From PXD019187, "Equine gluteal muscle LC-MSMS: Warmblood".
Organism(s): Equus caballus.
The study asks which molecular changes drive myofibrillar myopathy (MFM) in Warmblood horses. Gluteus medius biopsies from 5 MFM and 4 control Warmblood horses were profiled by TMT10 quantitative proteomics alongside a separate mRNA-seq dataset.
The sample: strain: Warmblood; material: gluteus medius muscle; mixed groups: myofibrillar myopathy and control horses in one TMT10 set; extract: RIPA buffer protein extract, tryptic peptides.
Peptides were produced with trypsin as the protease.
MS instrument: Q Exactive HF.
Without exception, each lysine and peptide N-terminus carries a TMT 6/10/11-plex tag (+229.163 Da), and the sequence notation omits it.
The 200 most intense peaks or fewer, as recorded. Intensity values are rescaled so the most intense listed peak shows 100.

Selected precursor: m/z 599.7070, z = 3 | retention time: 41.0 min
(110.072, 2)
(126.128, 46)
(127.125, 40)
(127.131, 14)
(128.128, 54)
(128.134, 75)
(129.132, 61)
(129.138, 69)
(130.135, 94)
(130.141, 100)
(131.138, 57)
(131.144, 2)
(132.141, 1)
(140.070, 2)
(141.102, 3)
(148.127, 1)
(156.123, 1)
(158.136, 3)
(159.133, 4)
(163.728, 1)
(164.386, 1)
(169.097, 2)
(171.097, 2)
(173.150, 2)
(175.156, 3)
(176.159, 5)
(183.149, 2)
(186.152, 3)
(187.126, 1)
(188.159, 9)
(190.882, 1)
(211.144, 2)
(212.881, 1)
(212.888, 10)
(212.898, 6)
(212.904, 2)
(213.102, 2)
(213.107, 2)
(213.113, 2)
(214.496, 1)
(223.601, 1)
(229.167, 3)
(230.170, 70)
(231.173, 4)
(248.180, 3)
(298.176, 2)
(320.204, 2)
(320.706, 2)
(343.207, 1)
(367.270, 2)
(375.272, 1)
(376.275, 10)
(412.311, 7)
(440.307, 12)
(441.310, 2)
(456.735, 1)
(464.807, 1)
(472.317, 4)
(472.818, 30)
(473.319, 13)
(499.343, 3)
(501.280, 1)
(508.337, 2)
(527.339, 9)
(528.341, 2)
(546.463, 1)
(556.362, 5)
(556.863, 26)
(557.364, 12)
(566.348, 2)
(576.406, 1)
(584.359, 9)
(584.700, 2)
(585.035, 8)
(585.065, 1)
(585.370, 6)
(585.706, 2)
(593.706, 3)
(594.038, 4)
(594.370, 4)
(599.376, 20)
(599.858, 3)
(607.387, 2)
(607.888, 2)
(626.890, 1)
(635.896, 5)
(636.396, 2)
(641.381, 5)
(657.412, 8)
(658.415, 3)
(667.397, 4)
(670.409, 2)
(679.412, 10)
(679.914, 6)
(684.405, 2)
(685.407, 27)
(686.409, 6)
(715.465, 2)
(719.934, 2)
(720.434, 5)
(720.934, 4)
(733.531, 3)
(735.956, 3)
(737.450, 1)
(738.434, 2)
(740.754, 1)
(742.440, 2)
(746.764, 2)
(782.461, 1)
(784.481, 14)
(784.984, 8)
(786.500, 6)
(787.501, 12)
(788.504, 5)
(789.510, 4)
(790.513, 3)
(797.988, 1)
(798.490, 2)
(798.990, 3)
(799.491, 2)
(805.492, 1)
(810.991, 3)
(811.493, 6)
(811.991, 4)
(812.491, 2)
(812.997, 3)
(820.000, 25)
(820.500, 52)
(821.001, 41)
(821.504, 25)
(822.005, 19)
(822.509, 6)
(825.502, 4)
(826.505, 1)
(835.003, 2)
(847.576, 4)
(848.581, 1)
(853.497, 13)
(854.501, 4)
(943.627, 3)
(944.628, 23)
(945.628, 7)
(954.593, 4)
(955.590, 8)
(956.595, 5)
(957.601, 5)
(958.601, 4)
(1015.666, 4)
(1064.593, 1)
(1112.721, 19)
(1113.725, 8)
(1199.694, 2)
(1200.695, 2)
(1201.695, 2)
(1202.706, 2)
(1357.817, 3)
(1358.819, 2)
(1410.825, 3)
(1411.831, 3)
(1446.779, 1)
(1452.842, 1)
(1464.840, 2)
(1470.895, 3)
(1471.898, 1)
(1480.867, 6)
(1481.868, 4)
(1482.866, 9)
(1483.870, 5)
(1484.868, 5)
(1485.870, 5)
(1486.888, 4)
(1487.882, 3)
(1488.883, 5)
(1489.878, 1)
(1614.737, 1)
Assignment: PLSGTPAPNKK, probability 99%
Elemental formula: C73[13C]12H144N17[15N]3O21; Calculated monoisotopic mass: 1796.1129 Da; Explained intensity: 67%; Cleavages seen: 10 of 10; Source protein: Myozenin 1 (MYOZ1, F6YGN8); Measured neutral mass: 1796.099 Da
What each peak is:
m/z 376.275: y1
m/z 733.531: y2
m/z 367.270: y2++
m/z 847.576: y3
m/z 944.628: y4
m/z 472.818: y4++
m/z 1015.666: y5
m/z 508.337: y5++
m/z 1112.721: y6
m/z 556.863: y6++
m/z 607.387: y7++
m/z 635.896: y8++
m/z 1357.817: y9
m/z 679.412: y9++
m/z 1470.895: y10
m/z 735.956: y10++
m/z 440.307: b2
m/z 527.339: b3
m/z 584.359: b4
m/z 685.407: b5
m/z 782.461: b6
m/z 853.497: b7
m/z 1064.593: b9
m/z 626.890: y8-H2O++
m/z 670.409: y9-H2O++
m/z 566.348: b4-H2O
m/z 667.397: b5-H2O
m/z 412.311: a2
m/z 499.343: a3
m/z 556.362: a4
m/z 657.412: a5
m/z 825.502: a7
m/z 593.706: precursor-H2O+++
m/z 594.038: precursor-NH3+++
m/z 737.450: PAPNK internal
m/z 230.170: whole tag
m/z 126.128: reporter
m/z 127.125: reporter
m/z 127.131: reporter
m/z 128.128: reporter
m/z 128.134: reporter
m/z 129.132: reporter
m/z 129.138: reporter
m/z 130.135: reporter
m/z 130.141: reporter
m/z 131.138: reporter
m/z 131.144: reporter
m/z 132.141: reporter iso1
m/z 231.173: whole tag iso1
m/z 441.310: b2 iso1
m/z 473.319: y4++ iso1
m/z 528.341: b3 iso1
m/z 557.364: y6++ iso1
m/z 594.370: precursor-NH3+++ iso1
m/z 607.888: y7++ iso1
m/z 636.396: y8++ iso1
m/z 658.415: a5 iso1
m/z 679.914: y9++ iso1
m/z 686.409: b5 iso1
m/z 826.505: a7 iso1
m/z 848.581: y3 iso1
m/z 854.501: b7 iso1
m/z 945.628: y4 iso1
m/z 1113.725: y6 iso1
m/z 1358.819: y9 iso1
m/z 1471.898: y10 iso1